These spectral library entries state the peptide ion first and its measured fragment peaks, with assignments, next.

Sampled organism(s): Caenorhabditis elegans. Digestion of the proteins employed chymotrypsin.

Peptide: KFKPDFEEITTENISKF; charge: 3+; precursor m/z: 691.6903
```text
166.087; 14% y(1)
175.108; 11% TT-CO internal
185.092; 18% PD-CO internal
197.129; 9% IT-H2O internal
200.140; 8% NI-CO internal
203.103; 19% TT internal
213.087; 28% PD internal
215.139; 17% IT internal
216.134; 59% SK internal
228.135; 10% NI internal
231.098; 17% TE internal
231.150; 11%
243.134; 7% EI internal
244.093; 19% EN internal
251.151; 9%
259.093; 13% EE internal
276.171; 32% b(2)
277.119; 12% FE internal
294.182; 41% y(2)
315.167; 9% NIS internal
327.131; 7% TEN-H2O internal
332.209; 12%
339.167; 8% ENI-H2O internal
345.141; 26% TEN internal
357.178; 8% ENI internal
359.699; 9%
360.156; 14% PDF internal
381.214; 48% y(3)
404.266; 17% b(3)
406.162; 8% FEE internal
432.736; 8%
446.190; 20% TTEN internal
458.226; 10% TENI internal
489.199; 30% PDFE internal
494.299; 8% y(4)
502.745; 13% b(8)-NH3 2+
527.319; 8%
531.278; 10%
553.799; 11%
559.275; 20%
567.797; 9% b(9) 2+
608.342; 21% y(5)
616.348; 13% b(5)
617.297; 8%
618.243; 41% PDFEE internal
727.380; 12%
731.324; 14% PDFEEI internal
737.384; 19% y(6)
745.390; 8%
746.338; 18%
763.416; 10% b(6)
838.432; 44% y(7)
846.456; 7%
859.416; 8%
874.442; 11% b(7)-H2O
892.457; 26% b(7)
921.469; 14% y(8)-H2O
930.986; 8%
939.481; 75% y(8)
1003.493; 11% b(8)-H2O
1021.501; 100% b(8)
1052.564; 21% y(9)
1134.583; 19% b(9)
1235.630; 9% b(10)
```
Probability: 99%

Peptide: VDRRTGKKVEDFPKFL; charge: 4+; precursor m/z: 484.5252
```text
153.065; 14%
155.082; 6%
171.113; 7%
183.077; 8%
188.071; 7%
201.087; 6%
201.124; 6%
203.139; 7%
215.139; 6%
226.155; 71%
243.134; 8%
251.114; 7%
279.171; 22% y(2)
335.135; 27%
345.229; 5%
353.146; 15%
364.239; 6%
371.204; 6% b(3)
373.224; 15% FPK internal
404.246; 5%
407.238; 7% b(7) 2+
415.752; 11%
419.225; 7%
467.262; 11%
470.309; 8%
504.319; 19% y(4)
520.291; 7% FPKF internal
534.308; 8%
569.378; 15%
633.376; 17%
651.388; 6% y(5)
666.321; 11%
693.386; 6%
706.437; 28%
765.389; 11%
770.435; 25%
836.429; 6%
941.565; 24% b(8)
986.504; 6%
1012.638; 17% a(9)
1022.623; 15% b(9)-H2O
1040.634; 7% b(9)
1070.610; 26%
1123.672; 11%
1141.681; 8% a(10)
1151.667; 6% b(10)-H2O
1169.678; 23% b(10)
1217.676; 28%
1238.699; 8%
1260.667; 10%
1266.696; 26% b(11)-H2O
1284.703; 97% b(11)
1315.685; 6%
1381.757; 23%
1386.753; 15%
1403.778; 58% a(12)
1413.761; 16% b(12)-H2O
1431.771; 100% b(12)
1500.831; 12% a(13)
1528.826; 21% b(13)
1545.860; 6%
1656.920; 7% b(14)
1775.993; 10% a(15)
1803.990; 14% b(15)
```
Probability: 99%

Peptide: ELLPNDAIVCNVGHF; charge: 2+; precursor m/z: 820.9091
```text
136.076; 12%
140.782; 7%
143.118; 18%
159.076; 7%
159.092; 13%
169.134; 11%
171.113; 22%
172.387; 8%
182.557; 8%
183.114; 10%
183.150; 14% LP-CO internal
185.092; 8%
185.165; 9%
188.071; 19%
195.088; 24% GH internal
197.128; 17%
200.139; 13%
211.144; 13% LP internal
212.103; 28% PN internal
215.139; 100% a(2)
225.123; 18% b(2)-H2O
228.135; 23%
243.134; 68% b(2)
244.092; 10%
301.115; 13% NDA internal
303.146; 37% y(2)
327.130; 68% PND internal
353.147; 19%
360.167; 44% y(3)
370.173; 11%
381.141; 21%
384.177; 10%
398.168; 68% PNDA internal
447.366; 9%
450.783; 10%
460.573; 10%
483.216; 13%
483.257; 15%
506.640; 10%
511.251; 22% PNDAI internal
573.278; 17% y(5)
582.284; 13%
610.279; 11%
643.299; 14% y(12) 2+
676.287; 34% y(6)
775.357; 56% y(7)
888.439; 21% y(8)
959.479; 20% y(9)
973.516; 18%
1074.505; 22% y(10)
1120.539; 14%
1169.634; 33%
1188.549; 23% y(11)
1198.534; 10%
1221.671; 11%
1276.099; 10%
1285.600; 50% y(12)
1394.251; 13%
```
Probability: 99%

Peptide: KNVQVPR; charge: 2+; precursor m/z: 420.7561
```text
101.071; 4% imm. Q
101.108; 6% a(1)
102.055; 3%
110.071; 6%
112.087; 4% imm. R-NH3
115.087; 3%
129.103; 63%
130.050; 3%
140.082; 3%
148.061; 4%
171.138; 4%
175.119; 14% y(1)
181.098; 3%
186.124; 7% NV-CO internal
191.082; 3%
197.165; 3%
198.124; 4%
200.140; 4% VQ-CO internal
208.108; 5%
212.140; 5%
214.119; 7% NV internal
221.104; 2%
226.119; 27% b(2)-NH3
228.135; 12% VQ internal
243.146; 7% b(2)
249.099; 3%
255.146; 37% y(2)-NH3
272.172; 26% y(2)
280.166; 3%
297.193; 3%
314.220; 2% a(3)
316.711; 4%
324.203; 4% b(3)-H2O
325.151; 3%
325.188; 8% b(3)-NH3
325.224; 9%
333.737; 4%
342.178; 16% NVQ internal
342.215; 3% b(3)
353.146; 3%
354.214; 7% y(3)-NH3
371.241; 18% y(3)
441.246; 4% NVQV internal
453.246; 2% b(4)-NH3
455.215; 4%
464.289; 2%
472.241; 9%
481.288; 7% y(4)-H2O
484.326; 8%
494.248; 4%
498.274; 3%
499.300; 37% y(4)
519.243; 4%
595.394; 3%
598.368; 60% y(5)
600.336; 3%
608.353; 8%
612.421; 4%
626.338; 5%
695.385; 12% y(6)-NH3
712.411; 100% y(6)
722.395; 4%
723.381; 20%
823.481; 9%
```
Probability: 99%